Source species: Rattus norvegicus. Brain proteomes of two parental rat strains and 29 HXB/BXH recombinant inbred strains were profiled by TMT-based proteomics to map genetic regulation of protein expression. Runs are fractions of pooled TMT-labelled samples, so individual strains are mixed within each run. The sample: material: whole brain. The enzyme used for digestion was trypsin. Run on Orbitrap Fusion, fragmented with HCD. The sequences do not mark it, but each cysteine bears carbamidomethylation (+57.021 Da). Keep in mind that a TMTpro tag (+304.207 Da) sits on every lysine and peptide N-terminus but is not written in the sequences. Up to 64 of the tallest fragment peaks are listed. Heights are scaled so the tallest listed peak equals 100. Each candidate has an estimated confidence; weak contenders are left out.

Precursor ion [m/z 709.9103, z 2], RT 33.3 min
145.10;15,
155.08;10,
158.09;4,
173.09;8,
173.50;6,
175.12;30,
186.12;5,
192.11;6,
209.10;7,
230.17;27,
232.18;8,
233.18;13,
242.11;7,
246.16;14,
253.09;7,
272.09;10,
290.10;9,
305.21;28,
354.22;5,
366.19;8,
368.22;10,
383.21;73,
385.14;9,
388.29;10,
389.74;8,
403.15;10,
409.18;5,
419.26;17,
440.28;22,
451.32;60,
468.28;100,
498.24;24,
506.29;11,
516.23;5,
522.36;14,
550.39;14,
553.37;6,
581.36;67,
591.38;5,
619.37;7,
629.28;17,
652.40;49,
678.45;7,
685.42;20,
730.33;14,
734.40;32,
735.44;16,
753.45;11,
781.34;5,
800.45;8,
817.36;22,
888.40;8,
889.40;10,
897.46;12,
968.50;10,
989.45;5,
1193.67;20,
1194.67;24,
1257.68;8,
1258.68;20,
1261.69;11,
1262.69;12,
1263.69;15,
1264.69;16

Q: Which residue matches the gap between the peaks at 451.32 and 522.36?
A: The observed gap, 71.04, agrees with the residue mass of alanine (A), 71.04.

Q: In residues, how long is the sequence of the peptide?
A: The peptide is 7 residues long.

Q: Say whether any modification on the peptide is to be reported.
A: None.

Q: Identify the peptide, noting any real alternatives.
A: NSLDYAK
Assignment confidence: 0.99

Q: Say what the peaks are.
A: 451.32 [y1 +K], 522.36 [y2 +A], 685.42 [y3 +Y], 800.45 [y4 +D], 419.26 [b1 +N], 506.29 [b2 +S], 619.37 [b3 +L], 734.40 [b4 +D], 897.46 [b5 +Y], 968.50 [b6 +A], 591.38 [a3], 305.21 [cleaved tag]

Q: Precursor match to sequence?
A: Error in ppm: -0.1 (calculated m/z 709.9104).